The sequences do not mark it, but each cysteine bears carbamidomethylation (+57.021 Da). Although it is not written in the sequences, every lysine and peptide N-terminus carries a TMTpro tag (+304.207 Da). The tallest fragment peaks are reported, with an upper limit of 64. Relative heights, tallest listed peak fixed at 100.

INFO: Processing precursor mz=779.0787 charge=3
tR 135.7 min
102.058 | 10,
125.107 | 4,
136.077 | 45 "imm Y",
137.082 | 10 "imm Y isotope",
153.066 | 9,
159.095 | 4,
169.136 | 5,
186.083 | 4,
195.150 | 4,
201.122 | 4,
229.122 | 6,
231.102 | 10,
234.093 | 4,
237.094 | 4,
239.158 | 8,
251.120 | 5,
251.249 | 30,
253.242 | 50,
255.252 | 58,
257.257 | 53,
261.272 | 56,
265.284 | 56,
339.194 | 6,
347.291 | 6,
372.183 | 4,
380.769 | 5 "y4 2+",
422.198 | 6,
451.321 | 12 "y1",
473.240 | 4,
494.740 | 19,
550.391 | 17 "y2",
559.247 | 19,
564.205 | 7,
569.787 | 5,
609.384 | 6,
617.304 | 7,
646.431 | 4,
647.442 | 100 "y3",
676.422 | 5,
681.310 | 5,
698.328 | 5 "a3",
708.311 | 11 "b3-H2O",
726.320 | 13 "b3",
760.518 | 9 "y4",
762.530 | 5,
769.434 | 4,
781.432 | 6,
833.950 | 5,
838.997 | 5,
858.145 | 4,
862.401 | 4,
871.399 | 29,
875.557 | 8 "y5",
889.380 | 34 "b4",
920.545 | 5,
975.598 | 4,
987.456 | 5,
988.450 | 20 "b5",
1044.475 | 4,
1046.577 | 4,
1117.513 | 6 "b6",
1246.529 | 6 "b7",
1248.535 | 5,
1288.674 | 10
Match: CCTYVEEITDLPVK, 99%
Mods: only the fixed ones; Chemical formula: C90[13C]14H169N19[15N]4O32S2; Precursor mass error: +2.0 ppm; Cleavages seen: 10 of 13; Organism: Cricetulus griseus; Observed mass: 2334.214 Da

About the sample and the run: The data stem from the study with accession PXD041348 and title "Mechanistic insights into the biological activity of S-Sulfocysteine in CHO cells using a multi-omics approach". This one is from Cricetulus griseus. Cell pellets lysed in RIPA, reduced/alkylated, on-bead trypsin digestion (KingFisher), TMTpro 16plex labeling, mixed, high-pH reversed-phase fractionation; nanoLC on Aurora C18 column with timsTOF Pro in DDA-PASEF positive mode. The sample: run type: fraction series; strain: CHO-K1 GS; material: cells; extract: tryptic peptides, high pH reversed-phase fraction; fraction: fraction 2. Protease: trypsin. Measured on timsTOF Pro.